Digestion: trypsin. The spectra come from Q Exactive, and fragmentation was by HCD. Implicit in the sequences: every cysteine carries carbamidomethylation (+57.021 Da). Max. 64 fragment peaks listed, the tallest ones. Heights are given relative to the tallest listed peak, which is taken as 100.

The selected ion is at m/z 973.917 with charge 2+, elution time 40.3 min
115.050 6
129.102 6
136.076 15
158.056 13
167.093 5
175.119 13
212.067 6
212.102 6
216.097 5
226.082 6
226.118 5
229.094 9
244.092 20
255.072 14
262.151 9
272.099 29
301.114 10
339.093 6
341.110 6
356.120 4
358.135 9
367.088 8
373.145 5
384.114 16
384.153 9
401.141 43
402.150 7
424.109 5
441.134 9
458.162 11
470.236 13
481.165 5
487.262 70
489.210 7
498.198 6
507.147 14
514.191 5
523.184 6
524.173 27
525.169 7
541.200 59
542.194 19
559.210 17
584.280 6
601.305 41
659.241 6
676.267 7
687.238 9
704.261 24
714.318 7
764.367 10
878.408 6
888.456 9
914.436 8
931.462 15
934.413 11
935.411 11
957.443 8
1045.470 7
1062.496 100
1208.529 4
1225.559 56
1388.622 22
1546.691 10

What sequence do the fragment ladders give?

The 2+ precursor at m/z 973.917 corresponds to a neutral mass of 1945.819 Da.

y series from the C-terminal end, starting value H2O + H+ (19.018):
y1 175.119: +156.101 = R
y2 262.151: +87.032 = S
y4 487.262: +225.111 = a mass that would fit P + Q
y5 601.305: +114.043 = N
y6 764.367: +163.062 = Y
y7 878.408: +114.041 = N
y9 1062.496: +184.088 = a mass that would fit P + S
y10 1225.559: +163.063 = Y
y11 1388.622: +163.063 = Y
y13 1546.691: +158.069 = a mass that would fit A + S, or G + T
Last y ion to MH+: 400.14 = a gap, left open

b ions: N-terminus first, starting mass one proton (1.007):
b1 158.056: +157.049 = N with the terminal +43.01
b2 272.099: +114.043 = N
b3 401.141: +129.042 = E
b4 458.162: +57.021 = G
b5 559.210: +101.048 = T

The steps fix (carb)-NNEGTYY[184.088]NYN[225.111]SR, where a mass stands for residues that they leave open.

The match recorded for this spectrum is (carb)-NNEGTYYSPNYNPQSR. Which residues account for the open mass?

- SP: calculated 184.085, observed 184.088
- PQ: calculated 225.111, observed 225.111
The peptide's calculated mass is 1945.819 Da.

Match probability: 90%
Identified fragments:
- y9, 1062.496
- y4, 487.262
- b5-H2O, 541.200
- y10, 1225.559
- b3, 401.141
- y5, 601.305
- b2, 272.099
- b6-H2O, 704.261
- y11, 1388.622
- int NE, 244.092
- b5, 559.210
- b3-NH3, 384.114
- imm. Y, 136.076
- b2-NH3, 255.072
- b1, 158.056
- y4-NH3, 470.236
- y1, 175.119
- b4, 458.162
- y13, 1546.691
- int NEG, 301.114
- y6, 764.367
- y2, 262.151
- b4-NH3, 441.134
- y9-NH3, 1045.470
- int PNYN, 489.210
- int PNYNPQ, 714.318
- int PN, 212.102
- y7, 878.408
- y5-NH3, 584.280
- int NE-H2O, 226.082
- int PQ, 226.118
- int QS, 216.097
- a3, 373.145
- y10-NH3, 1208.529